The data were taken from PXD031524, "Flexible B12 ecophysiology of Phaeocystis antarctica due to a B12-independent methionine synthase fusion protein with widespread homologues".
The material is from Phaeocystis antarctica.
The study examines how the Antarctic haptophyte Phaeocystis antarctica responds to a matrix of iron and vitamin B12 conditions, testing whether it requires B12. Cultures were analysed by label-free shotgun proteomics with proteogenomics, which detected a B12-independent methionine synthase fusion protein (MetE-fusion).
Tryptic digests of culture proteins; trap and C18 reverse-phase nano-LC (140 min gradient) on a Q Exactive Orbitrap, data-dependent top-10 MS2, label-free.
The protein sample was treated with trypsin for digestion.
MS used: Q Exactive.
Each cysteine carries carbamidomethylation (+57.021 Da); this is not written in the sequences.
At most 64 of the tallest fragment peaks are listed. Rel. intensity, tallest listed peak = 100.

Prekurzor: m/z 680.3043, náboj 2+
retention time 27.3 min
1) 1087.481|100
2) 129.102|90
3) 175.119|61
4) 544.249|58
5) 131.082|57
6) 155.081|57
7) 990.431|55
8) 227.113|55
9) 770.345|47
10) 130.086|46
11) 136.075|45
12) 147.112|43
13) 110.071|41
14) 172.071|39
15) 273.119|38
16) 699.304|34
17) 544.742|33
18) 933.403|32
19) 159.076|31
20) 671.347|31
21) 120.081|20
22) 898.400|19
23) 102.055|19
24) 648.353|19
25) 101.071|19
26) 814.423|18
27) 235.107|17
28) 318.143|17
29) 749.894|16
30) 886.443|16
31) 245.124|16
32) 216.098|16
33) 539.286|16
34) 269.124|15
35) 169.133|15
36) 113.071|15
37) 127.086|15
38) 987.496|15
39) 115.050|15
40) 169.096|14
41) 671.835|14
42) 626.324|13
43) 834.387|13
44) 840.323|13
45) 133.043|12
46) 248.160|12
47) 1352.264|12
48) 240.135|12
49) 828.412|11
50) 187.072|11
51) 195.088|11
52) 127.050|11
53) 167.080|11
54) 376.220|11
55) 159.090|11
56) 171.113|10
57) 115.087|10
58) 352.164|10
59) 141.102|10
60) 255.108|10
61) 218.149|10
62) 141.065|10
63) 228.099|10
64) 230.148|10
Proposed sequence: GGGTPGYACYGATK
Estimated probability: 99%
Alternative assignments: none
Modifications: only the fixed ones
Intensity explained: 48%
Bonds covered: 11 of 13
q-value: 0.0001
From protein: Chlorophyll(Ide) b reductase (PANT1444_LOCUS17194, A0A7S0F7W6)
Protein positions: 202-215
Organism: Phaeocystis antarctica
What each peak is: y_10 at 1087.481 | y_1-H2O at 129.102 | y_10++ at 544.249 | y_9 at 990.431 | y_7 at 770.345 | y_1-NH3 at 130.086 | Imm-Y at 136.075 | y_1 at 147.112 | b_3 at 172.071 | b_4 at 273.119 | y_6 at 699.304 | y_8 at 933.403 | int PGY at 318.143 | a_4 at 245.124 | int GGT at 216.098 | y_5 at 539.286 | b_2 at 115.050 | Imm-C(cam) at 133.043 | y_2 at 248.160 | y_4 at 376.220 | b_5-H2O at 352.164 | b_4-H2O at 255.108 | y_2-H2O at 230.148